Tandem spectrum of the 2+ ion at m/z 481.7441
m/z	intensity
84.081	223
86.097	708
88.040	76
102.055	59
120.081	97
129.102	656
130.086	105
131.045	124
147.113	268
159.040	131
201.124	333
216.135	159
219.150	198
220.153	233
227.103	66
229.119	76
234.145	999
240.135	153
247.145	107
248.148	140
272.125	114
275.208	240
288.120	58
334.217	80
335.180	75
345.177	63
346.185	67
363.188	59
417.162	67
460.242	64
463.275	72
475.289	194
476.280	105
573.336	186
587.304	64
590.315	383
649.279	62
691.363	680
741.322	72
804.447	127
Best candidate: KN(deam)ENIESK
P(correct): 0.95
Chemical formula: C39H67N11O17; Calculated mass: 961.4716 Da; Precursor mass error: +2.1 ppm
Identified fragments:
Imm-K-NH3	84.081
Imm-L/I	86.097
Imm-E	102.055
y(1)-H2O	129.102
y(1)-NH3	130.086
y(1)	147.113
a(2)	216.135
b(2)-NH3	227.103
y(2)	234.145
a(3)	345.177
y(3)	363.188
y(5)	590.315

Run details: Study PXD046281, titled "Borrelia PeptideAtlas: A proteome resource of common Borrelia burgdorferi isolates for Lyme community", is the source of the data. The sample was prepared from Borreliella burgdorferi. Conditions of this sample: run type: fraction series; strain: B31-5A4; extract: total proteome, high pH reversed-phase fractionation; fraction: fraction 4.